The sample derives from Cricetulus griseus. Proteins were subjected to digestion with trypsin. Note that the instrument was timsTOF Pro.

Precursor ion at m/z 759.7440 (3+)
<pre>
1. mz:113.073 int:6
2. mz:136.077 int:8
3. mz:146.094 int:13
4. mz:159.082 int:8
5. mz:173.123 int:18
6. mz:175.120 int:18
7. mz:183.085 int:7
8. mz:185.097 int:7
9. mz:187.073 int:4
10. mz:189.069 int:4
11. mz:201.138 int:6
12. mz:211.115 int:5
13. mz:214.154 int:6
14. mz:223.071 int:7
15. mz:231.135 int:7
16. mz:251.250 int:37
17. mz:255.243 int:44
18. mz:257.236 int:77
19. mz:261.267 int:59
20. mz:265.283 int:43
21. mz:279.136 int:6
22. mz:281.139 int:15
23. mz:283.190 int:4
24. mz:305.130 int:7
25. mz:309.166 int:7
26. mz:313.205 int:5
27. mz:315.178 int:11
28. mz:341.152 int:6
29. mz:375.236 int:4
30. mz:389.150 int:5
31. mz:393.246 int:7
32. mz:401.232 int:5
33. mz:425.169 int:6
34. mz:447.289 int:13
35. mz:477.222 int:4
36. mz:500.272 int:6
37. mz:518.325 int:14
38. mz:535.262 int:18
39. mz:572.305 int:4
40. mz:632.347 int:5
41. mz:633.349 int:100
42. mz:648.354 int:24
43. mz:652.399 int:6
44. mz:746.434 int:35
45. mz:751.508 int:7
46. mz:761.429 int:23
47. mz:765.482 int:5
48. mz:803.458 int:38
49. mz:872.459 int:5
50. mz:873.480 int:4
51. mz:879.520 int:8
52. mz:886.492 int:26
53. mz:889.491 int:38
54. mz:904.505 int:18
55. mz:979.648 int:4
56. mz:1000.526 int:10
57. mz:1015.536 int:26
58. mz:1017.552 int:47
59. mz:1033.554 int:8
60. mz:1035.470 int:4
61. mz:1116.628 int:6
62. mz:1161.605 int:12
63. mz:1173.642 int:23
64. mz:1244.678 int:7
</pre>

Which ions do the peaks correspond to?
175.120,y1
375.236,y3
535.262,y4
648.354,y5
761.429,y6
889.491,y7
1017.552,y8
1116.628,y9
1173.642,y10
1244.678,y11
447.289,b2
518.325,b3
633.349,b4
746.434,b5
803.458,b6
904.505,b7
1033.554,b8
1161.605,b10
872.459,y7-NH3
1000.526,y8-NH3
500.272,y8-H2O(2+)
886.492,b7-H2O
1015.536,b8-H2O
187.073,int(AD)

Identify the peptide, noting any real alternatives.
[TMTpro]-AAADLGTEAGVQQLLC[Carbamidomethyl]TVR
Assignment confidence: confident, 99%

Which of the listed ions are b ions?
b2, b3, b4, b5, b6, b7, b8 and b10.

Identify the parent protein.
Sepiapterin reductase (Spr, A0A8C2LYB3), residues 67 to 85; number of other genes with the same peptide: 2.

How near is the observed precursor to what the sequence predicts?
The theoretical value, m/z 759.7446, yields a relative error of -0.8 ppm.

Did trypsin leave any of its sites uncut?
No, none.